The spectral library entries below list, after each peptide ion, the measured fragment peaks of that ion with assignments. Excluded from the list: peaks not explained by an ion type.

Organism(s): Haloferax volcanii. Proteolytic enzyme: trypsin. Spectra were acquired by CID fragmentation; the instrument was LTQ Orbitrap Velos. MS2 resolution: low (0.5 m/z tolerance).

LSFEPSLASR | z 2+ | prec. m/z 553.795
<pre>
(201.05,4%) b2
(262.11,2%) y2
(315.68,7%) y6(2+)
(330.13,8%) b3-H2O
(333.17,3%) y3
(449.19,8%) a4
(453.80,21%) y8(2+)
(459.24,5%) b4-H2O
(477.23,35%) b4
(478.25,3%) b4 13C
(497.33,3%) y9(2+)
(533.29,2%) y5
(544.88,17%) p-H2O(2+)
(630.39,100%) y6
(631.39,15%) y6 13C
(759.45,20%) y7
(760.43,4%) y7 13C
(774.45,2%) b7
(906.48,27%) y8
(907.48,6%) y8 13C
(993.56,5%) y9
(994.56,1%) y9 13C
</pre>
Chance of being right: 99%